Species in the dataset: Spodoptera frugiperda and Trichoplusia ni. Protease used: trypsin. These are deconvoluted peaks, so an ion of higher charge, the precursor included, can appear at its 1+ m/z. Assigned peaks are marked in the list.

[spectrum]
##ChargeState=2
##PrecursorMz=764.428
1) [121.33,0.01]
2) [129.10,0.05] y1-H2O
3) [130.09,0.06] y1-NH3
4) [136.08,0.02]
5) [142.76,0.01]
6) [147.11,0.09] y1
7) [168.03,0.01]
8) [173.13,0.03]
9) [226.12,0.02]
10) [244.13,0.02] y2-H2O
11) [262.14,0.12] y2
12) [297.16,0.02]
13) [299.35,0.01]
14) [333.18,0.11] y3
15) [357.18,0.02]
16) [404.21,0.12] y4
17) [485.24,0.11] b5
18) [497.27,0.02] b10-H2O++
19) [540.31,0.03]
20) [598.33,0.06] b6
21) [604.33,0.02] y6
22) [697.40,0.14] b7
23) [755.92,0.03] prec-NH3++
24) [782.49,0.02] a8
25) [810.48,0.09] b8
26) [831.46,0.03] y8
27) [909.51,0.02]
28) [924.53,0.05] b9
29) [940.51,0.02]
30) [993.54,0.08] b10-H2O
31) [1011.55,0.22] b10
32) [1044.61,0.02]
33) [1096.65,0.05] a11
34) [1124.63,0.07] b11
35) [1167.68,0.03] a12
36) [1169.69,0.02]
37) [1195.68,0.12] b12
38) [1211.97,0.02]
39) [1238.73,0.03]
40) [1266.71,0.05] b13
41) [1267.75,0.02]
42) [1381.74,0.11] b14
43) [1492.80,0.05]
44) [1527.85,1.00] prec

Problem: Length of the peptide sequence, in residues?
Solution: Number of residues: 15.

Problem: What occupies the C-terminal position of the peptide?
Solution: K, that is, lysine.

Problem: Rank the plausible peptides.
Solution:
* GRGVDLVLNSLAADK - 0.99